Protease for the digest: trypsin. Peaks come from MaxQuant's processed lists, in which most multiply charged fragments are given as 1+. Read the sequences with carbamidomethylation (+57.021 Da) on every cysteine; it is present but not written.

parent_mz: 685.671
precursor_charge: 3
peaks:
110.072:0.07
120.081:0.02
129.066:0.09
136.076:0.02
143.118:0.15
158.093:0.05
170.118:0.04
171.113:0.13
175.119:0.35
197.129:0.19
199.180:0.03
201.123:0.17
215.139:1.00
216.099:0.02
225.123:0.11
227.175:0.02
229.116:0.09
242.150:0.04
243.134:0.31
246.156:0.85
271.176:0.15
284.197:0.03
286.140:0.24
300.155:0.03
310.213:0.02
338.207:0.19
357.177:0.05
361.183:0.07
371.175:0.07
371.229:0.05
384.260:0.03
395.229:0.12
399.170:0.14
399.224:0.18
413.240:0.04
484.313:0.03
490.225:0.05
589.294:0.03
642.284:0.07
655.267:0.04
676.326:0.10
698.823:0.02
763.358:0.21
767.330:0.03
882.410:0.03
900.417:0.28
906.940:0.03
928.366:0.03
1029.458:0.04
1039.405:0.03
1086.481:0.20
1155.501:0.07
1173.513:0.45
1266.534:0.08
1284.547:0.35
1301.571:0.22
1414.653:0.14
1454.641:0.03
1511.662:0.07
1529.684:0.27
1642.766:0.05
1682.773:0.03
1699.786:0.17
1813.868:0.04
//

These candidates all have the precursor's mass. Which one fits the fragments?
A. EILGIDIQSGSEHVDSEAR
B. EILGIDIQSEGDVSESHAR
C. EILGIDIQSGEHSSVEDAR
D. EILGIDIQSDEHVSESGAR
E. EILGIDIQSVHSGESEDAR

EILGIDIQSGEHSSVEDAR, labeled C.

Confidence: confident, 99%
What each peak is: 175.12 = y1+, 246.16 = y2+, 361.18 = y3+, 490.23 = y4+, 589.29 = y5+, 676.33 = y6+, 763.36 = y7+, 900.42 = y8+, 1029.46 = y9+, 1086.48 = y10+, 1173.51 = y11+, 1301.57 = y12+, 1414.65 = y13+, 1529.68 = y14+, 1642.77 = y15+, 1699.79 = y16+, 906.94 = y17++, 243.13 = b2+, 413.24 = b4+, 158.09 = y1-NH3+, 882.41 = y8-H2O+, 1155.50 = y11-H2O+, 1284.55 = y12-NH3+, 642.28 = y12-H2O++, 698.82 = y13-H2O++, 1511.66 = y14-H2O+, 1682.77 = y16-NH3+, 225.12 = b2-H2O+, 338.21 = b3-H2O+, 395.23 = b4-H2O+, 215.14 = a2+, 143.12 = LG-CO internal, 171.11 = LG internal, 199.18 = IL-CO internal, 201.12 = ID-CO internal, 216.10 = QS internal, 227.18 = IL internal, 229.12 = ID internal, 242.15 = IQ internal, 284.20 = ILG internal, 286.14 = GID internal, 357.18 = DIQ internal, 399.22 = LGID internal, 110.07 = immonium H